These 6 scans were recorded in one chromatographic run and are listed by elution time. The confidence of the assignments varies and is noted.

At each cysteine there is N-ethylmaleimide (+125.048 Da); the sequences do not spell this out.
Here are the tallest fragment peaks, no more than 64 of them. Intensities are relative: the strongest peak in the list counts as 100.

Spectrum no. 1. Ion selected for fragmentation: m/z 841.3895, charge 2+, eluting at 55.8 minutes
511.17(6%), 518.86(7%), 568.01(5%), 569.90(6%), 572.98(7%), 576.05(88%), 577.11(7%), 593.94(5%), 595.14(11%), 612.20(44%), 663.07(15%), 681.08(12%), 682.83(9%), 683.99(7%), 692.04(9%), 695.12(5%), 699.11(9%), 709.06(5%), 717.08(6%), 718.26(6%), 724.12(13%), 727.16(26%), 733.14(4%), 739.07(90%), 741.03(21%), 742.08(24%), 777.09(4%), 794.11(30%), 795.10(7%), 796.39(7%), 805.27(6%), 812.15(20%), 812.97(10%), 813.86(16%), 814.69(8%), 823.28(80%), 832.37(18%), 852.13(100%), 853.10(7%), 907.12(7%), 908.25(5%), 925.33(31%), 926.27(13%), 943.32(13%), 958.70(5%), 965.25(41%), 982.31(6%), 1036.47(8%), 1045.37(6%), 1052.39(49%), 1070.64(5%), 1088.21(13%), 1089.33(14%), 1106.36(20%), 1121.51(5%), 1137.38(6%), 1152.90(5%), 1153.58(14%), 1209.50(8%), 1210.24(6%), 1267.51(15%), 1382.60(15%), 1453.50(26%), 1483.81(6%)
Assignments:
576.05: y5
739.07: y6
852.13: y7
965.25: y8
1052.39: y9
1153.58: y10
1267.51: y11
1382.60: y12
692.04: y12++
1453.50: y13
727.16: y13++
717.08: b7
943.32: b9
1106.36: b10
682.83: y12-H2O++
511.17: b5-H2O
612.20: b6-H2O
699.11: b7-H2O
812.15: b8-H2O
925.33: b9-H2O
1089.33: b10-NH3
832.37: precursor-H2O++
812.97: b8-H2O 13C
853.10: y7 13C
Candidate: EVADNTSILYGGSCK
Confidence in the match: 99%
Not ruled out: none
Monoisotopic mass: 1680.7665 Da
Error: -1.2 ppm
Explained intensity: 62%
Precursor neutral mass: 1680.764 Da
Residues the ladder does not order: E1-V2, G11-K15

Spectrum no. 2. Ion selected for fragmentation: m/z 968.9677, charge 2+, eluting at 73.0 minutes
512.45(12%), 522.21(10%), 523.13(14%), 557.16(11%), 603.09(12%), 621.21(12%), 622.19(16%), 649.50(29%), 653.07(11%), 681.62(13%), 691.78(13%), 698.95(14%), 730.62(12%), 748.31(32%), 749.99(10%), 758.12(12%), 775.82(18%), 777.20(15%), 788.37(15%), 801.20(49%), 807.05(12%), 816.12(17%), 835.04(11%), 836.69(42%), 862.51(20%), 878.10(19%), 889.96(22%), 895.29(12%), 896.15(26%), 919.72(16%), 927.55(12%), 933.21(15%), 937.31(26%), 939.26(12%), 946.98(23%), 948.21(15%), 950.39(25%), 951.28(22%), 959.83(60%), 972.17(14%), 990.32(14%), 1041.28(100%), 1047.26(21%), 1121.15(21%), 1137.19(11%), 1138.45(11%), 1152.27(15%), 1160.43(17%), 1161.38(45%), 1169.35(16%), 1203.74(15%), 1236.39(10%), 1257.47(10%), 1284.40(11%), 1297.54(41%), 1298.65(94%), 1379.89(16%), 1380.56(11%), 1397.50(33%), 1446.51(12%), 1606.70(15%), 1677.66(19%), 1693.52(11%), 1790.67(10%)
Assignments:
653.07: y5
816.12: y6
1161.38: y9
1298.65: y10
1397.50: y11
801.20: y13++
836.69: y14++
990.32: b9
1284.40: b11
1677.66: b14
1790.67: b15
1380.56: y11-NH3
522.21: b5-H2O
621.21: b6-H2O
758.12: b7-H2O
972.17: b9-H2O
748.31: a7
959.83: precursor-H2O++
Candidate: YTAGFVHN(+0.98)VMYETYLK
Confidence in the match: 90%
Not ruled out: none
Monoisotopic mass: 1935.9077 Da
Error: +6.8 ppm
Explained intensity: 37%
Precursor neutral mass: 1935.921 Da
Residues the ladder does not order: Y1-T2, G4-F5, N8-V9, E12-Y14

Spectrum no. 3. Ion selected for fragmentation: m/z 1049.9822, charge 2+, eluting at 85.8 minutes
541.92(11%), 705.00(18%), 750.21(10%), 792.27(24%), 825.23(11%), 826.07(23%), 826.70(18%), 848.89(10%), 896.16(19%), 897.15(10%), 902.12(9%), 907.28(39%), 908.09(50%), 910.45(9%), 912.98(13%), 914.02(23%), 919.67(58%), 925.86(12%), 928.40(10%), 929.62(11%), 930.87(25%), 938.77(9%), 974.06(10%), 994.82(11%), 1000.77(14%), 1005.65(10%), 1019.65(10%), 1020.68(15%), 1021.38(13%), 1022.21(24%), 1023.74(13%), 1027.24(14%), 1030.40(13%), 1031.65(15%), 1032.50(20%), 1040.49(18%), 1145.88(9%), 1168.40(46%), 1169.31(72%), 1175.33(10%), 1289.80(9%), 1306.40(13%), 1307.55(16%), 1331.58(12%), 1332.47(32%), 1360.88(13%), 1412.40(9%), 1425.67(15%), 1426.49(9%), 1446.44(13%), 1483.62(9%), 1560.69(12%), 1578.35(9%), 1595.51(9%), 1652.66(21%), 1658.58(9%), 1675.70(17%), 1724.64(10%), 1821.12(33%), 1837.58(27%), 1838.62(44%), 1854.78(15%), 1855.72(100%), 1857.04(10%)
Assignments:
705.00: y6
792.27: y7
907.28: y8
1022.21: y9
1169.31: y10
1332.47: y11
1446.44: y12
1560.69: y13
1675.70: y14
1838.62: y15
919.67: y15++
1307.55: b10
1855.72: b15
1658.58: y14-NH3
750.21: b6-NH3
1175.33: b9-NH3
1724.64: b14-H2O
1837.58: b15-H2O
902.12: a7
Candidate: FIYDNNYFN(+0.98)DSYQGIPK
Confidence in the match: 70%
Not ruled out: FIYDNN(+0.98)YFNDSYQGIPK [10%]; FIYDNNYFNDSYQGIPK via the M+1 peak [5%]
The extra dalton could be deamidation or an isotope peak.
Precursor neutral mass: 2097.950 Da

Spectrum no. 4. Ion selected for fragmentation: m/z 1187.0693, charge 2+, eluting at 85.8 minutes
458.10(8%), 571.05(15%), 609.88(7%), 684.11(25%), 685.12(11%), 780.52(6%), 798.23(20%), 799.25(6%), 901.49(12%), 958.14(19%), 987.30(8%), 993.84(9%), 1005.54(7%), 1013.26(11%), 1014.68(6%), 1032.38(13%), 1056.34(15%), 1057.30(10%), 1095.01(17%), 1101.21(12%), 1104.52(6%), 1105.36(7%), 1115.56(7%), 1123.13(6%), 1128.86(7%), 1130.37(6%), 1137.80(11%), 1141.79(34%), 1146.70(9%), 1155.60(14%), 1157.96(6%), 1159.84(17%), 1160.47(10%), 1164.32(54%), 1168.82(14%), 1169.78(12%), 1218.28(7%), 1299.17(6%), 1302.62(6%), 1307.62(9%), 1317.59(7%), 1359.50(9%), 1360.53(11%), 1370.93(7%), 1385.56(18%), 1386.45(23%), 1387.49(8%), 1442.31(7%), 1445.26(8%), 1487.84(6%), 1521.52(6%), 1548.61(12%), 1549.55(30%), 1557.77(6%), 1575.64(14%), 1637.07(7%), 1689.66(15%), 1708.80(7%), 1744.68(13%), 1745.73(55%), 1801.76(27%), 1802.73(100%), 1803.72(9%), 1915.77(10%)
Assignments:
798.23: y6
1056.34: y8
1385.56: y11
1548.61: y12
1744.68: y14
1801.76: y15
901.49: y15++
958.14: y16++
993.84: y17++
1130.37: y20++
458.10: b5
571.05: b6
987.30: b10
684.11: y5 or y11-H2O++
799.25: y6 13C
1057.30: y8 13C
Candidate: IASDAIGPVYSELEENPNYYK via the M+1 peak
Confidence in the match: 98%
Not ruled out: none
Monoisotopic mass: 2371.1220 Da
Explained intensity: 25%
Precursor neutral mass: 2372.124 Da (M+1 peak)
Residues the ladder does not order: A2-D4, P8-V9, S11-L13, N16-K21

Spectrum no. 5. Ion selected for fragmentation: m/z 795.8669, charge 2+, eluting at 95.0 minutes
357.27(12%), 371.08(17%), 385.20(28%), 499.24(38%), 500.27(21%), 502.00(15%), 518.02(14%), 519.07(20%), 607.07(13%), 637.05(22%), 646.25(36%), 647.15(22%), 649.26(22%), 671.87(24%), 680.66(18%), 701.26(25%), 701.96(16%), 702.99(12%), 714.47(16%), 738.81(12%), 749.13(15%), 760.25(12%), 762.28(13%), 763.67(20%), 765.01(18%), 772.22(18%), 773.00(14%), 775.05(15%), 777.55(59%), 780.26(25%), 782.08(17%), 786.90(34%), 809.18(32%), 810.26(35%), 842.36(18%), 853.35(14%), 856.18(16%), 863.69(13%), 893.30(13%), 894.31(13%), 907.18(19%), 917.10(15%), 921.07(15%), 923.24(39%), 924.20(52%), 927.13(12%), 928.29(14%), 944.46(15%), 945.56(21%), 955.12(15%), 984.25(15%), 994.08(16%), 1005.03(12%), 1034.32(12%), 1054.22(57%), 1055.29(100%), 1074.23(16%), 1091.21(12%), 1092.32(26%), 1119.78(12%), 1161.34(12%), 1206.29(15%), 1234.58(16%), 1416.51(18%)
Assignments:
385.20: y3
499.24: y4
646.25: y5
809.18: y6
923.24: y7
1054.22: y8
701.26: y11++
944.46: b8
1091.21: b9
518.02: b5-H2O
649.26: b6-H2O
1074.23: b9-NH3
Candidate: GMFSIMNYM(+15.99)NPLR via the M+1 peak
Confidence in the match: 85%
Not ruled out: GMFSIMN(+0.98)YM(+15.99)NPLR [10%]
The extra dalton could be deamidation or an isotope peak.
Monoisotopic mass: 1588.7200 Da
Explained intensity: 24%
Precursor neutral mass: 1589.719 Da (M+1 peak)
Residues the ladder does not order: G1-M2, F3-I5, P11-R13

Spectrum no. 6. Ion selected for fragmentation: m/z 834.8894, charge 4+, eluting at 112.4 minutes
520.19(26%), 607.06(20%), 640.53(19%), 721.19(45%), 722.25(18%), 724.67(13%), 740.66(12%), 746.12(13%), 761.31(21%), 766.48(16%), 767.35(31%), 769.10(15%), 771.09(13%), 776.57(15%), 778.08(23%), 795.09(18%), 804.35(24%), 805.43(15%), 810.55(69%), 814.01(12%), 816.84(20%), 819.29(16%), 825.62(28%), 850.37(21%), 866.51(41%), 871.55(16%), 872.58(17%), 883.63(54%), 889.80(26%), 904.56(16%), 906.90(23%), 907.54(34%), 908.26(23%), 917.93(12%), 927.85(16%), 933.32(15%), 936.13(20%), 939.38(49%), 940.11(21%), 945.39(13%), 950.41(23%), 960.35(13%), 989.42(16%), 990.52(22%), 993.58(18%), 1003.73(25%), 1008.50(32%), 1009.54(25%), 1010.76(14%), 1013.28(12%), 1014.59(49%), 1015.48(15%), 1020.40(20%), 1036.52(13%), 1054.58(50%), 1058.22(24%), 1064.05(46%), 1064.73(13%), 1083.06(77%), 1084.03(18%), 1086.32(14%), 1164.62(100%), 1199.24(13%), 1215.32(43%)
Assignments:
520.19: y4
721.19: y6
850.37: y7
907.54: y8
1008.50: y9
1054.58: b17++
1083.06: b18++
1164.62: b19++
1215.32: b20++
810.55: b20+++
939.38: b24+++
1064.05: b27+++
722.25: y6 13C
1009.54: y9 13C
Candidate: YLDFIHVMTYDLHGSWEGYTGENSPLYK via the M+1 peak
Confidence in the match: 99%
Not ruled out: none
Monoisotopic mass: 3334.5281 Da
Explained intensity: 39%
Precursor neutral mass: 3335.528 Da (M+1 peak)
Residues the ladder does not order: Y1-E17, N23-S24, P25-Y27

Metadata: Proteins were cut into peptides with trypsin. Acquisition: CID on Orbitrap Fusion Lumos. Low-resolution MS/MS; allow 0.5 m/z on fragment masses.